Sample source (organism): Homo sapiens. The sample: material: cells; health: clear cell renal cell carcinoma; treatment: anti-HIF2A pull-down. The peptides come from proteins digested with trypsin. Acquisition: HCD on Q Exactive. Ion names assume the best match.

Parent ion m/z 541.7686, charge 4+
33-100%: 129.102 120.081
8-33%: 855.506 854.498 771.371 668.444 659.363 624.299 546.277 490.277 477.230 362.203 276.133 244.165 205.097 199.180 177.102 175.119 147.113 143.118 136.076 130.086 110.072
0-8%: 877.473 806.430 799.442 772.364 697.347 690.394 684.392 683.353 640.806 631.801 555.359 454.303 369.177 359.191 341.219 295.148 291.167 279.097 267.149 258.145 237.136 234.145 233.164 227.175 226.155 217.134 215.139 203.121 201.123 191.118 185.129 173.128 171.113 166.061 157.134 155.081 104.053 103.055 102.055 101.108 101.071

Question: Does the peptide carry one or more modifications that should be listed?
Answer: No, none to report.

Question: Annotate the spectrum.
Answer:
147.113,y1
234.145,y2
291.167,y3
362.203,y4
477.230,y5
624.299,y6
771.371,y7
359.191,b3
640.806,b11^2
697.347,b12^2
129.102,y1-H2O
130.086,y1-NH3
631.801,b11-H2O^2
101.108,a1
173.128,SI-CO internal
201.123,SI internal
102.055,imm(E)
104.053,imm(M)
110.072,imm(H)
120.081,imm(F)

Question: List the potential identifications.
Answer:
1. KTEPEHRPMSSIFFDAGSK: 0.99

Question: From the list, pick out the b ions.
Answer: b3, b11 and b12.

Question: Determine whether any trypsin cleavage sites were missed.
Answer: After K1; 1 in total.